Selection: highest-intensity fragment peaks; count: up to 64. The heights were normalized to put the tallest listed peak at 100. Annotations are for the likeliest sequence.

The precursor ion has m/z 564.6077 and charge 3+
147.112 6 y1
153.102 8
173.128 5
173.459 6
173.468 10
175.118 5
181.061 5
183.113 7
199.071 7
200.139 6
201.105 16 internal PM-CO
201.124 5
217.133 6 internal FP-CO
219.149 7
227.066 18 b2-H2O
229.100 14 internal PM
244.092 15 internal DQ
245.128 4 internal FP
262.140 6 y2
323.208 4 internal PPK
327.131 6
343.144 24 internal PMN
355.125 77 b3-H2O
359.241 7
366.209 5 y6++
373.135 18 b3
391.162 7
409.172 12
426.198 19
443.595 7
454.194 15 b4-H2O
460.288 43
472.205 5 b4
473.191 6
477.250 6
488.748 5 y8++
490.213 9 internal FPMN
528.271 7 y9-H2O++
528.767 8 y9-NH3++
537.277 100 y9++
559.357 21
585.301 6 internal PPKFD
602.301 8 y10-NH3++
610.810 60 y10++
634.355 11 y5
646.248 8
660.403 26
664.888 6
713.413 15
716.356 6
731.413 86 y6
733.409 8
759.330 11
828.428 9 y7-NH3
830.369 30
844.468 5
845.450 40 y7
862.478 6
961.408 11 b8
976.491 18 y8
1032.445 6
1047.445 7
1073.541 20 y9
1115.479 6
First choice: EDQVFPMNPPKFDK - 0.99
PTMs: none; Mass error: -0.7 ppm; Intensity explained: 65%; Precursor neutral mass: 1690.801 Da
Probable co-eluting peptide: YSHEEIAMATVTALR (3+), giving y1 at 175.118, y3 at 359.241, y4 at 460.288, y5 at 559.357, b5 at 646.248, y6 at 660.403, b6 at 759.330, b7 at 830.369, y8 at 862.478, b9 at 1032.445

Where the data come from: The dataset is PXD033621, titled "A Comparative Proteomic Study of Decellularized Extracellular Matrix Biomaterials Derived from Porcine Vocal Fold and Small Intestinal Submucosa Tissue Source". The specimen is from Sus scrofa. Sample details: material: vocal fold; treatment: native (not decellularized). Proteolytic enzyme: trypsin. Spectra were acquired on Orbitrap Fusion.